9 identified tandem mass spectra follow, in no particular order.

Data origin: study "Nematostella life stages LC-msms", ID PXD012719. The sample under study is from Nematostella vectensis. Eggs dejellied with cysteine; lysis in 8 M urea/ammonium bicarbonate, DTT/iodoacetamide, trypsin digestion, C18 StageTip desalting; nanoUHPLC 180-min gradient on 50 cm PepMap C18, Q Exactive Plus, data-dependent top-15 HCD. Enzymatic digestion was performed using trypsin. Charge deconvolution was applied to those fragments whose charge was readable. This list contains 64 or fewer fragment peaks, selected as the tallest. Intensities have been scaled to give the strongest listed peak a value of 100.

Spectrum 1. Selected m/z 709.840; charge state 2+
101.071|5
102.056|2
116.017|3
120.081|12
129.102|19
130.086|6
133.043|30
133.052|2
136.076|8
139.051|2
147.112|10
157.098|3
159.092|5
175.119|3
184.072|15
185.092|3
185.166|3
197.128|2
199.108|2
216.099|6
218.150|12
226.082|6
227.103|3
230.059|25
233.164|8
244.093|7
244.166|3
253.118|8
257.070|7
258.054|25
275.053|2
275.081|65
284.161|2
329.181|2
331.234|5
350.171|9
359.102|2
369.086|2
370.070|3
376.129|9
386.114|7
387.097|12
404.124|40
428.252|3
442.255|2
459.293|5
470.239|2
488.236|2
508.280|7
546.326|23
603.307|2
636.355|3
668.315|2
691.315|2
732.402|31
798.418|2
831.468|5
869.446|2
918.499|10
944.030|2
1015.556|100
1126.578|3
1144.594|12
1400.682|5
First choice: C[+57.0215]NEPSVWSQLAK
Confidence: firm
Molecular formula: C61H95N17O20S
Monoisotopic mass: 1417.6660 Da
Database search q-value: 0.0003
Fragment annotation:
101.071|5 "imm Q"
102.056|2 "imm E"
116.017|3 "unknown"
120.081|12 "unknown"
129.102|19 "y1-H2O"
130.086|6 "y1-NH3"
133.043|30 "a1"
133.052|2 "unknown"
136.076|8 "unknown"
139.051|2 "unknown"
147.112|10 "y1"
157.098|3 "int(PS-CO)"
159.092|5 "imm W"
175.119|3 "unknown"
184.072|15 "unknown"
185.092|3 "int(PS)"
185.166|3 "unknown"
197.128|2 "unknown"
199.108|2 "int(EP-CO)"
216.099|6 "int(SQ)"
218.150|12 "y2"
226.082|6 "int(NE-H2O)"
227.103|3 "int(EP)"
230.059|25 "unknown"
233.164|8 "unknown"
244.093|7 "int(NE)"
244.166|3 "unknown"
253.118|8 "unknown"
257.070|7 "b2-H2O"
258.054|25 "b2-NH3"
275.053|2 "unknown"
275.081|65 "b2"
284.161|2 "int(PSV)"
329.181|2 "int(SQL)"
331.234|5 "y3"
350.171|9 "unknown"
359.102|2 "unknown"
369.086|2 "unknown"
370.070|3 "unknown"
376.129|9 "a3"
386.114|7 "b3-H2O"
387.097|12 "b3-NH3"
404.124|40 "b3"
428.252|3 "unknown"
442.255|2 "unknown"
459.293|5 "y4"
470.239|2 "int(PSVW)"
488.236|2 "unknown"
508.280|7 "y9++"
546.326|23 "y5"
603.307|2 "unknown"
636.355|3 "unknown"
668.315|2 "unknown"
691.315|2 "unknown"
732.402|31 "y6"
798.418|2 "unknown"
831.468|5 "y7"
869.446|2 "unknown"
918.499|10 "y8"
944.030|2 "unknown"
1015.556|100 "y9"
1126.578|3 "y10-H2O"
1144.594|12 "y10"
1400.682|5 "unknown"

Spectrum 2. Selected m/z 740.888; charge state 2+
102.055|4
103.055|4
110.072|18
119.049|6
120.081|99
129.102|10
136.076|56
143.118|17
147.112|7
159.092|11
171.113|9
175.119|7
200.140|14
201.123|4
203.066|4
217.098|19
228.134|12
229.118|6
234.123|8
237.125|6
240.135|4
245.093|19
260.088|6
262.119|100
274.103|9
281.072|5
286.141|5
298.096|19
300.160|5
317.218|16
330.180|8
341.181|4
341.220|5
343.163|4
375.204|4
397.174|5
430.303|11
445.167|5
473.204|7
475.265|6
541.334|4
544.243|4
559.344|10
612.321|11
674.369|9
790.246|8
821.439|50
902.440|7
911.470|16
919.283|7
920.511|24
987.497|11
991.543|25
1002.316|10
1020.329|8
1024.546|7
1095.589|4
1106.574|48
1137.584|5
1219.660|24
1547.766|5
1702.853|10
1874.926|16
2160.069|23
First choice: FNIDAVFDELGLK
Confidence: firm
Molecular formula: C69H105N15O21
Monoisotopic mass: 1479.7609 Da
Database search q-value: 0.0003
Fragment annotation:
102.055|4 "imm E"
103.055|4 "unknown"
110.072|18 "unknown"
119.049|6 "unknown"
120.081|99 "imm F"
129.102|10 "y1-H2O"
136.076|56 "unknown"
143.118|17 "int(AV-CO)"
147.112|7 "y1"
159.092|11 "unknown"
171.113|9 "int(AV)"
175.119|7 "unknown"
200.140|14 "int(NI-CO)"
201.123|4 "int(ID-CO)"
203.066|4 "unknown"
217.098|19 "unknown"
228.134|12 "int(NI)"
229.118|6 "int(ID)"
234.123|8 "a2"
237.125|6 "unknown"
240.135|4 "unknown"
245.093|19 "b2-NH3"
260.088|6 "unknown"
262.119|100 "b2"
274.103|9 "unknown"
281.072|5 "unknown"
286.141|5 "int(DAV)"
298.096|19 "unknown"
300.160|5 "unknown"
317.218|16 "y3"
330.180|8 "unknown"
341.181|4 "unknown"
341.220|5 "unknown"
343.163|4 "int(NID)"
375.204|4 "b3"
397.174|5 "unknown"
430.303|11 "y4"
445.167|5 "unknown"
473.204|7 "b4-NH3"
475.265|6 "unknown"
541.334|4 "y5-H2O"
544.243|4 "b5-NH3"
559.344|10 "y5"
612.321|11 "unknown"
674.369|9 "y6"
790.246|8 "unknown"
821.439|50 "y7"
902.440|7 "unknown"
911.470|16 "unknown"
919.283|7 "unknown"
920.511|24 "y8"
987.497|11 "unknown"
991.543|25 "y9"
1002.316|10 "unknown"
1020.329|8 "unknown"
1024.546|7 "unknown"
1095.589|4 "unknown"
1106.574|48 "y10"
1137.584|5 "unknown"
1219.660|24 "y11"
1547.766|5 "unknown"
1702.853|10 "unknown"
1874.926|16 "unknown"
2160.069|23 "unknown"

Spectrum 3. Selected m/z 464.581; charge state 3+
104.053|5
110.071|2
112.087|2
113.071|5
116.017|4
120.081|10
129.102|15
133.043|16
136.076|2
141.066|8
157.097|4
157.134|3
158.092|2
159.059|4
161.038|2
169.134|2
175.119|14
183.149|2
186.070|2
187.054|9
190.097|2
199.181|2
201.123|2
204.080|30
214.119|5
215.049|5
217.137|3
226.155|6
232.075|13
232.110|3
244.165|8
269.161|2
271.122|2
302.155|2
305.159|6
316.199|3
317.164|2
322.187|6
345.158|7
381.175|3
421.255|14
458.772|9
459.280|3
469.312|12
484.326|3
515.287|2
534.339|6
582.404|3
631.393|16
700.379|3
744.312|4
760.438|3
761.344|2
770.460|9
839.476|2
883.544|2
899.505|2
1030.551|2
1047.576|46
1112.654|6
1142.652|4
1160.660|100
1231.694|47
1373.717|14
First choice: C[+57.0215]AIMREPLVFR
Confidence: firm
Molecular formula: C61H102N18O15S2
Monoisotopic mass: 1390.7213 Da
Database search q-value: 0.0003
Fragment annotation:
104.053|5 "imm M"
110.071|2 "unknown"
112.087|2 "imm R-NH3"
113.071|5 "unknown"
116.017|4 "unknown"
120.081|10 "imm F"
129.102|15 "unknown"
133.043|16 "a1"
136.076|2 "unknown"
141.066|8 "unknown"
157.097|4 "unknown"
157.134|3 "unknown"
158.092|2 "y1-NH3"
159.059|4 "unknown"
161.038|2 "unknown"
169.134|2 "unknown"
175.119|14 "y1"
183.149|2 "unknown"
186.070|2 "unknown"
187.054|9 "unknown"
190.097|2 "unknown"
199.181|2 "unknown"
201.123|2 "unknown"
204.080|30 "a2"
214.119|5 "unknown"
215.049|5 "unknown"
217.137|3 "unknown"
226.155|6 "unknown"
232.075|13 "b2"
232.110|3 "unknown"
244.165|8 "unknown"
269.161|2 "unknown"
271.122|2 "unknown"
302.155|2 "unknown"
305.159|6 "y2-NH3"
316.199|3 "y5++"
317.164|2 "a3"
322.187|6 "y2"
345.158|7 "b3"
381.175|3 "b6++"
421.255|14 "y3"
458.772|9 "y7++"
459.280|3 "unknown"
469.312|12 "unknown"
484.326|3 "unknown"
515.287|2 "y8-H2O++"
534.339|6 "y4"
582.404|3 "unknown"
631.393|16 "y5"
700.379|3 "unknown"
744.312|4 "b6-NH3"
760.438|3 "y6"
761.344|2 "b6"
770.460|9 "unknown"
839.476|2 "unknown"
883.544|2 "unknown"
899.505|2 "y7-NH3"
1030.551|2 "y8-NH3"
1047.576|46 "y8"
1112.654|6 "unknown"
1142.652|4 "y9-H2O"
1160.660|100 "y9"
1231.694|47 "y10"
1373.717|14 "unknown"

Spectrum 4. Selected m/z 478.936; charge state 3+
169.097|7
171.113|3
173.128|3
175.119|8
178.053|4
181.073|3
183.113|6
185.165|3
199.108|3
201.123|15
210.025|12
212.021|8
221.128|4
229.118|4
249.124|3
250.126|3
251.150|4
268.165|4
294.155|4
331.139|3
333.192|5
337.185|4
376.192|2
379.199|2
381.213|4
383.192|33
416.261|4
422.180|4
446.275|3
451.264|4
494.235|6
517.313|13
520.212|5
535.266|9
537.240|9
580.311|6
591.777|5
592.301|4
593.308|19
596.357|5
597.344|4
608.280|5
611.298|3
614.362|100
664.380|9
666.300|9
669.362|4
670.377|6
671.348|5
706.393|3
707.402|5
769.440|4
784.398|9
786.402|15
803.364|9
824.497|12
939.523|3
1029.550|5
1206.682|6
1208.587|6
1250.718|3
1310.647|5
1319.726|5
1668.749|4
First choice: EVPAVDPLPTIQR
Confidence: firm
Molecular formula: C64H107N17O20
Monoisotopic mass: 1433.7878 Da
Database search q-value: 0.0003
Fragment annotation:
169.097|7 "unknown"
171.113|3 "unknown"
173.128|3 "unknown"
175.119|8 "y1"
178.053|4 "unknown"
181.073|3 "unknown"
183.113|6 "unknown"
185.165|3 "unknown"
199.108|3 "unknown"
201.123|15 "a2"
210.025|12 "unknown"
212.021|8 "unknown"
221.128|4 "unknown"
229.118|4 "b2"
249.124|3 "unknown"
250.126|3 "unknown"
251.150|4 "unknown"
268.165|4 "int(VPA)"
294.155|4 "unknown"
331.139|3 "unknown"
333.192|5 "unknown"
337.185|4 "unknown"
376.192|2 "unknown"
379.199|2 "b4-H2O"
381.213|4 "unknown"
383.192|33 "int(PAVD)"
416.261|4 "y3"
422.180|4 "unknown"
446.275|3 "unknown"
451.264|4 "unknown"
494.235|6 "unknown"
517.313|13 "y4"
520.212|5 "unknown"
535.266|9 "unknown"
537.240|9 "unknown"
580.311|6 "unknown"
591.777|5 "unknown"
592.301|4 "unknown"
593.308|19 "unknown"
596.357|5 "y5-H2O"
597.344|4 "unknown"
608.280|5 "unknown"
611.298|3 "b6"
614.362|100 "y5"
664.380|9 "unknown"
666.300|9 "unknown"
669.362|4 "unknown"
670.377|6 "unknown"
671.348|5 "unknown"
706.393|3 "unknown"
707.402|5 "unknown"
769.440|4 "unknown"
784.398|9 "unknown"
786.402|15 "unknown"
803.364|9 "unknown"
824.497|12 "y7"
939.523|3 "y8"
1029.550|5 "unknown"
1206.682|6 "y11"
1208.587|6 "unknown"
1250.718|3 "unknown"
1310.647|5 "unknown"
1319.726|5 "unknown"
1668.749|4 "unknown"

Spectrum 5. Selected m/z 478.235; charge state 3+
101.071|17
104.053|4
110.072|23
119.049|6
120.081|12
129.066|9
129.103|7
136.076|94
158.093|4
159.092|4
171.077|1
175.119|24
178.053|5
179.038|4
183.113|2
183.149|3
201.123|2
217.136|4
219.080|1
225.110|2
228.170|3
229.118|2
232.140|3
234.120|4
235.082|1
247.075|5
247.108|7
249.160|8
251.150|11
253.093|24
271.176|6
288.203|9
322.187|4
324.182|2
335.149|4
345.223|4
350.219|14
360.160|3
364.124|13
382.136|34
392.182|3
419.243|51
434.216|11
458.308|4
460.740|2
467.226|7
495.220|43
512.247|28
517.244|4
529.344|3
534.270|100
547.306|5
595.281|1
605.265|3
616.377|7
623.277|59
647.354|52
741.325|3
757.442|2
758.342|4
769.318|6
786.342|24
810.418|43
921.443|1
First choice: HDELQYLDMIR
Confidence: firm
Molecular formula: C62H97N17O20S
Monoisotopic mass: 1431.6816 Da
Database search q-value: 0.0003
Fragment annotation:
101.071|17 "imm Q"
104.053|4 "imm M"
110.072|23 "imm H"
119.049|6 "unknown"
120.081|12 "unknown"
129.066|9 "unknown"
129.103|7 "unknown"
136.076|94 "imm Y"
158.093|4 "y1-NH3"
159.092|4 "unknown"
171.077|1 "unknown"
175.119|24 "y1"
178.053|5 "unknown"
179.038|4 "unknown"
183.113|2 "unknown"
183.149|3 "unknown"
201.123|2 "int(LD-CO)"
217.136|4 "unknown"
219.080|1 "int(DM-CO)"
225.110|2 "unknown"
228.170|3 "unknown"
229.118|2 "int(LD)"
232.140|3 "unknown"
234.120|4 "unknown"
235.082|1 "b2-H2O"
247.075|5 "int(DM)"
247.108|7 "unknown"
249.160|8 "unknown"
251.150|11 "unknown"
253.093|24 "b2"
271.176|6 "y2-NH3"
288.203|9 "y2"
322.187|4 "unknown"
324.182|2 "y5++"
335.149|4 "unknown"
345.223|4 "unknown"
350.219|14 "unknown"
360.160|3 "int(LDM)"
364.124|13 "b3-H2O"
382.136|34 "b3"
392.182|3 "int(YLD)"
419.243|51 "y3"
434.216|11 "unknown"
458.308|4 "unknown"
460.740|2 "y7-H2O++"
467.226|7 "a4"
495.220|43 "b4"
512.247|28 "unknown"
517.244|4 "y4-NH3"
529.344|3 "unknown"
534.270|100 "y4"
547.306|5 "unknown"
595.281|1 "a5"
605.265|3 "b5-H2O"
616.377|7 "unknown"
623.277|59 "b5"
647.354|52 "y5"
741.325|3 "unknown"
757.442|2 "unknown"
758.342|4 "a6"
769.318|6 "b6-NH3"
786.342|24 "b6"
810.418|43 "y6"
921.443|1 "y7-NH3"

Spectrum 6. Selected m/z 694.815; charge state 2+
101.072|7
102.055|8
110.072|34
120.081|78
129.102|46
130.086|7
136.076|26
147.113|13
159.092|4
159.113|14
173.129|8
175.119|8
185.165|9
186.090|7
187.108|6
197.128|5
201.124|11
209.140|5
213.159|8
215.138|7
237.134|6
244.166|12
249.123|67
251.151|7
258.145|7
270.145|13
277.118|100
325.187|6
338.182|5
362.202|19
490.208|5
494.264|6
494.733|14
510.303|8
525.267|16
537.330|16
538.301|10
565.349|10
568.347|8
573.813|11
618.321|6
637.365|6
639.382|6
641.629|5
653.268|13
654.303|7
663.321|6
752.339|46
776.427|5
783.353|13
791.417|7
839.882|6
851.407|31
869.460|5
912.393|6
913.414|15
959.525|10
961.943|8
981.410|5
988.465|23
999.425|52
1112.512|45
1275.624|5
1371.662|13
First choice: FEISEEEYSQK
Confidence: firm
Molecular formula: C61H89N13O24
Monoisotopic mass: 1387.6143 Da
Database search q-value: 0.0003
Fragment annotation:
101.072|7 "imm Q"
102.055|8 "imm E"
110.072|34 "unknown"
120.081|78 "imm F"
129.102|46 "y1-H2O"
130.086|7 "y1-NH3"
136.076|26 "imm Y"
147.113|13 "y1"
159.092|4 "unknown"
159.113|14 "unknown"
173.129|8 "int(IS-CO)"
175.119|8 "unknown"
185.165|9 "unknown"
186.090|7 "unknown"
187.108|6 "unknown"
197.128|5 "unknown"
201.124|11 "int(IS)"
209.140|5 "unknown"
213.159|8 "unknown"
215.138|7 "unknown"
237.134|6 "unknown"
244.166|12 "unknown"
249.123|67 "a2"
251.151|7 "unknown"
258.145|7 "y2-NH3"
270.145|13 "unknown"
277.118|100 "b2"
325.187|6 "unknown"
338.182|5 "unknown"
362.202|19 "y3"
490.208|5 "unknown"
494.264|6 "unknown"
494.733|14 "unknown"
510.303|8 "unknown"
525.267|16 "y4"
537.330|16 "unknown"
538.301|10 "unknown"
565.349|10 "unknown"
568.347|8 "unknown"
573.813|11 "unknown"
618.321|6 "unknown"
637.365|6 "unknown"
639.382|6 "unknown"
641.629|5 "unknown"
653.268|13 "unknown"
654.303|7 "y5"
663.321|6 "unknown"
752.339|46 "unknown"
776.427|5 "unknown"
783.353|13 "y6"
791.417|7 "unknown"
839.882|6 "unknown"
851.407|31 "unknown"
869.460|5 "unknown"
912.393|6 "y7"
913.414|15 "unknown"
959.525|10 "unknown"
961.943|8 "unknown"
981.410|5 "y8-H2O"
988.465|23 "unknown"
999.425|52 "y8"
1112.512|45 "y9"
1275.624|5 "unknown"
1371.662|13 "unknown"

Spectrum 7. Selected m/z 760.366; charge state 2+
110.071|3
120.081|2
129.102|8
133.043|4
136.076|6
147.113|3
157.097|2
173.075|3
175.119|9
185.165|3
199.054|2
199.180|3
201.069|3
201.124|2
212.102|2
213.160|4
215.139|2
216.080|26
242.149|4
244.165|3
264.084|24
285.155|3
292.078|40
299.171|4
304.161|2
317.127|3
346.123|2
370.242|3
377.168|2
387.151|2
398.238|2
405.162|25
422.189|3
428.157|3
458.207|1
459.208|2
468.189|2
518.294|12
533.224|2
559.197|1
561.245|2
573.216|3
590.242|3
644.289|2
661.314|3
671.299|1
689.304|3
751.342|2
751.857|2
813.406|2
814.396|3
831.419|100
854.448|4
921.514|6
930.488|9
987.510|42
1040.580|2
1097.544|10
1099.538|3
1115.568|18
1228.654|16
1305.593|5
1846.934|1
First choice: C[+57.0215]MLQGVPTDTLER
Confidence: firm
Molecular formula: C62H106N18O22S2
Monoisotopic mass: 1518.7170 Da
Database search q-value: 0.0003
Fragment annotation:
110.071|3 "unknown"
120.081|2 "unknown"
129.102|8 "int(GV-CO)"
133.043|4 "a1"
136.076|6 "unknown"
147.113|3 "unknown"
157.097|2 "int(GV)"
173.075|3 "unknown"
175.119|9 "y1"
185.165|3 "unknown"
199.054|2 "unknown"
199.180|3 "unknown"
201.069|3 "unknown"
201.124|2 "unknown"
212.102|2 "unknown"
213.160|4 "unknown"
215.139|2 "int(TL)"
216.080|26 "unknown"
242.149|4 "int(LQ)"
244.165|3 "unknown"
264.084|24 "a2"
285.155|3 "int(QGV)"
292.078|40 "b2"
299.171|4 "int(LQG)"
304.161|2 "y2"
317.127|3 "unknown"
346.123|2 "unknown"
370.242|3 "unknown"
377.168|2 "a3"
387.151|2 "b3-H2O"
398.238|2 "int(LQGV)"
405.162|25 "b3"
422.189|3 "unknown"
428.157|3 "unknown"
458.207|1 "unknown"
459.208|2 "int(DTLE)"
468.189|2 "unknown"
518.294|12 "y4"
533.224|2 "b4"
559.197|1 "unknown"
561.245|2 "unknown"
573.216|3 "b5-NH3"
590.242|3 "b5"
644.289|2 "unknown"
661.314|3 "a6"
671.299|1 "b6-H2O"
689.304|3 "b6"
751.342|2 "unknown"
751.857|2 "prec-NH3++"
813.406|2 "y7-H2O"
814.396|3 "y7-NH3"
831.419|100 "y7"
854.448|4 "unknown"
921.514|6 "unknown"
930.488|9 "y8"
987.510|42 "y9"
1040.580|2 "unknown"
1097.544|10 "unknown"
1099.538|3 "unknown"
1115.568|18 "y10"
1228.654|16 "y11"
1305.593|5 "unknown"
1846.934|1 "unknown"

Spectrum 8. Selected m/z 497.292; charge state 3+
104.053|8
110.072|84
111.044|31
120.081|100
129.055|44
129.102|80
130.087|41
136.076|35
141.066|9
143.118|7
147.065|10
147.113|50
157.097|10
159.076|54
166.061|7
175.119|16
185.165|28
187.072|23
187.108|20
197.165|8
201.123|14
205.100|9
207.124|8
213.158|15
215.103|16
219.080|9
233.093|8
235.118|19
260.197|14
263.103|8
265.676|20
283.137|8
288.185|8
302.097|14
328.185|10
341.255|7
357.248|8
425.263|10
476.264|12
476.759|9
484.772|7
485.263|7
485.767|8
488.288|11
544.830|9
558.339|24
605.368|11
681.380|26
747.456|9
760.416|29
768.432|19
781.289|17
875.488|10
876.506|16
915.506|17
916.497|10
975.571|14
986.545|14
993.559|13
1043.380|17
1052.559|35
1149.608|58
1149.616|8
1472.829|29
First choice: KLVPHFYTMLLK
Confidence: firm
Molecular formula: C73H116N16O15S
Monoisotopic mass: 1488.8527 Da
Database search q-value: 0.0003
Fragment annotation:
104.053|8 "imm M"
110.072|84 "imm H"
111.044|31 "unknown"
120.081|100 "imm F"
129.055|44 "unknown"
129.102|80 "y1-H2O"
130.087|41 "y1-NH3"
136.076|35 "imm Y"
141.066|9 "unknown"
143.118|7 "unknown"
147.065|10 "unknown"
147.113|50 "y1"
157.097|10 "unknown"
159.076|54 "unknown"
166.061|7 "unknown"
175.119|16 "unknown"
185.165|28 "unknown"
187.072|23 "unknown"
187.108|20 "unknown"
197.165|8 "unknown"
201.123|14 "unknown"
205.100|9 "unknown"
207.124|8 "unknown"
213.158|15 "unknown"
215.103|16 "unknown"
219.080|9 "unknown"
233.093|8 "unknown"
235.118|19 "unknown"
260.197|14 "y2"
263.103|8 "unknown"
265.676|20 "unknown"
283.137|8 "unknown"
288.185|8 "b5++"
302.097|14 "unknown"
328.185|10 "unknown"
341.255|7 "b3"
357.248|8 "unknown"
425.263|10 "unknown"
476.264|12 "unknown"
476.759|9 "unknown"
484.772|7 "b8-H2O++"
485.263|7 "b8-NH3++"
485.767|8 "b8-NH3++ isotope"
488.288|11 "unknown"
544.830|9 "unknown"
558.339|24 "b5-NH3"
605.368|11 "y5"
681.380|26 "y11++"
747.456|9 "unknown"
760.416|29 "unknown"
768.432|19 "y6"
781.289|17 "unknown"
875.488|10 "unknown"
876.506|16 "unknown"
915.506|17 "y7"
916.497|10 "unknown"
975.571|14 "unknown"
986.545|14 "b8"
993.559|13 "unknown"
1043.380|17 "unknown"
1052.559|35 "y8"
1149.608|58 "unknown"
1149.616|8 "y9"
1472.829|29 "unknown"

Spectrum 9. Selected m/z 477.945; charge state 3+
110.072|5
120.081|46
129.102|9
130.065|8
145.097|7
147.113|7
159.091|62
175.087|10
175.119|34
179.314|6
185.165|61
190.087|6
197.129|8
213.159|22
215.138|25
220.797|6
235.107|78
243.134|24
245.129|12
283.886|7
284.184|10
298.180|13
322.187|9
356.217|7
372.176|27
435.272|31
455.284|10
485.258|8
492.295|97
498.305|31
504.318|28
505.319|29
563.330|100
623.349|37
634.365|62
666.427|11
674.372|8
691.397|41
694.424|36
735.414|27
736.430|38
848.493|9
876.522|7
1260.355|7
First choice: VILEELTAAGFLR
Confidence: firm
Molecular formula: C66H110N16O19
Monoisotopic mass: 1430.8133 Da
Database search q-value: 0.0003
Fragment annotation:
110.072|5 "unknown"
120.081|46 "imm F"
129.102|9 "unknown"
130.065|8 "unknown"
145.097|7 "unknown"
147.113|7 "unknown"
159.091|62 "unknown"
175.087|10 "unknown"
175.119|34 "y1"
179.314|6 "unknown"
185.165|61 "a2"
190.087|6 "unknown"
197.129|8 "int(LT-H2O)"
213.159|22 "b2"
215.138|25 "int(LT)"
220.797|6 "unknown"
235.107|78 "unknown"
243.134|24 "int(LE)"
245.129|12 "unknown"
283.886|7 "unknown"
284.184|10 "unknown"
298.180|13 "unknown"
322.187|9 "unknown"
356.217|7 "int(ILE)"
372.176|27 "int(LEE)"
435.272|31 "y3"
455.284|10 "b4"
485.258|8 "int(ILEE)"
492.295|97 "y4"
498.305|31 "unknown"
504.318|28 "unknown"
505.319|29 "unknown"
563.330|100 "y5"
623.349|37 "unknown"
634.365|62 "y6"
666.427|11 "unknown"
674.372|8 "unknown"
691.397|41 "unknown"
694.424|36 "unknown"
735.414|27 "y7"
736.430|38 "unknown"
848.493|9 "y8"
876.522|7 "unknown"
1260.355|7 "unknown"